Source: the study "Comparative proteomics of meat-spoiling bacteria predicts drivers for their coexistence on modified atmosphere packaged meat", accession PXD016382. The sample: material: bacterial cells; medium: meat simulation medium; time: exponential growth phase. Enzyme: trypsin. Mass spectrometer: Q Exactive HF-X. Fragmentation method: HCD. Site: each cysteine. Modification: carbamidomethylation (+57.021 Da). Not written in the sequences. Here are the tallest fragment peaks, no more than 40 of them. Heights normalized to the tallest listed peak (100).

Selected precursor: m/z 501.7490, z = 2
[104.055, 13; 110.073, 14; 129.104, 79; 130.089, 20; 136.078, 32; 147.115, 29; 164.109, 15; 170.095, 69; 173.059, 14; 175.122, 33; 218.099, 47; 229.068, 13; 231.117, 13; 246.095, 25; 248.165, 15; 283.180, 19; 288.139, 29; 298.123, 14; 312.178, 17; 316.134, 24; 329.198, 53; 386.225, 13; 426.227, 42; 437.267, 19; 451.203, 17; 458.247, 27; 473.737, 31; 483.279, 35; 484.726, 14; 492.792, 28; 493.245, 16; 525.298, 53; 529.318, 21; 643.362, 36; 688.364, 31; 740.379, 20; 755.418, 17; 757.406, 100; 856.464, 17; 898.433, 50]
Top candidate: NMNNSIGPR, probability 0.99
Theoretical neutral mass: 1001.4713 Da; Matched intensity: 31%; Measured neutral mass: 1001.483 Da; Order taken from the database: N1-M2, S5-I6, G7-P8
Assigned peaks:
757.406 y7
329.198 y3
218.099 a2
643.362 y6
175.122 y1
246.095 b2
529.318 y5
740.379 y7-NH3
104.055 immonium M
229.068 b2-NH3